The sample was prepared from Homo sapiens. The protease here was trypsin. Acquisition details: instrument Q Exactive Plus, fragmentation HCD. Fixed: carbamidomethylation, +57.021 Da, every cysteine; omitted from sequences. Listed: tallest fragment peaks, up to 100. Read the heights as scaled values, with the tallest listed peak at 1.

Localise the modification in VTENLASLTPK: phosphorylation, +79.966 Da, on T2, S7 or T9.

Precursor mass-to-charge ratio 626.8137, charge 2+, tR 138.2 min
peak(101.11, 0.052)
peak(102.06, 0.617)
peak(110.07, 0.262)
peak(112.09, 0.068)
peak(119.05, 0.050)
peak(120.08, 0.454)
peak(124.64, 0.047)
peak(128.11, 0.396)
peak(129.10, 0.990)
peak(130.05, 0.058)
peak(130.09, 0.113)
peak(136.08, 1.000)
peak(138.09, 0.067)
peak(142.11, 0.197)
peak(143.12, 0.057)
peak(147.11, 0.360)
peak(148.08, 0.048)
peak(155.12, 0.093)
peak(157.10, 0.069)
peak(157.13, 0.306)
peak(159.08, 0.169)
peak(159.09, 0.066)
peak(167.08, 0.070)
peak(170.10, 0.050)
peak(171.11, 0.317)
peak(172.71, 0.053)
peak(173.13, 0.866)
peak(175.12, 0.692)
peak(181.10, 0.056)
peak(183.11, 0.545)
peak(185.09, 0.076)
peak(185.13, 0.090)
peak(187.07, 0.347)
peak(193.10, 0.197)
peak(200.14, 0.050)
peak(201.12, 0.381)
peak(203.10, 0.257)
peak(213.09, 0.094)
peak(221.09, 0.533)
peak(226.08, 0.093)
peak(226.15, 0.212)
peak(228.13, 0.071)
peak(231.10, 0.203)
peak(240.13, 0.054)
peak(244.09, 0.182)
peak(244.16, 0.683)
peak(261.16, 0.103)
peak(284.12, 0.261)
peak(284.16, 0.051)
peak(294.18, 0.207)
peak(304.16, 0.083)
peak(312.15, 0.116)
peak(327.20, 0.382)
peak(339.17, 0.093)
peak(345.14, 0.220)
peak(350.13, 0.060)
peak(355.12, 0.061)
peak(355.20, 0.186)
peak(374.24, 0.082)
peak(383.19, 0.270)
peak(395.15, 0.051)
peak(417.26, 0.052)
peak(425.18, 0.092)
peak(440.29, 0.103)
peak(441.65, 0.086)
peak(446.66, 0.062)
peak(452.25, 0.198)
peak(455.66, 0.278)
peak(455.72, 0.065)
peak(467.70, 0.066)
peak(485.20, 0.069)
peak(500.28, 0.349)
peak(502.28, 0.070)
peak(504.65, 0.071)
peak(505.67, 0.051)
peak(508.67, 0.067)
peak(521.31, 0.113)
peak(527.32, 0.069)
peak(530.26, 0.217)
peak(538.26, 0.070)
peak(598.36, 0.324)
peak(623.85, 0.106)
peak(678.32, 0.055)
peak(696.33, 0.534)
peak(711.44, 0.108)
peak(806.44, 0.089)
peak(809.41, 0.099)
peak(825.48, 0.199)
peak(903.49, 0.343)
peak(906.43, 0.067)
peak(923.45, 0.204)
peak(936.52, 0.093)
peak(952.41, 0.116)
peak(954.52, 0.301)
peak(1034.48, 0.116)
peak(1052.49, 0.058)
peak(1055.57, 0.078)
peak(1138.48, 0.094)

T9 carries the modification: VTENLASLT[Phospho]PK. A fit to y3 at 425.18 and y4 at 538.26 is obtained with T9 and not with S7. The signal assigned to b2 at 201.12, y6 at 696.33 and y8 at 923.45 is compatible with T9 and not with T2.

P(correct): 99%
Annotation: 129.10 (y1-H2O); 173.13 (a2); 244.16 (y2); 102.06 (immonium E); 183.11 (b2-H2O); 696.33 (y6); 327.20 (y3-H3PO4); 201.12 (b2); 147.11 (y1); 598.36 (y6-H3PO4); 954.52 (y9-H3PO4); 345.14 (internal TEN); 226.15 (y2-H2O); 923.45 (y8); 825.48 (y8-H3PO4); 312.15 (b3-H2O); 1034.48 (y9-H2O); 130.09 (y1-NH3); 711.44 (y7-H3PO4); 440.29 (y4-H3PO4); 809.41 (y7); 425.18 (y3); 1055.57 (y10-H3PO4); 538.26 (y4); 527.32 (y5-H3PO4); 906.43 (y8-NH3); 1052.49 (y9); 678.32 (y6-H2O); 101.11 (immonium K)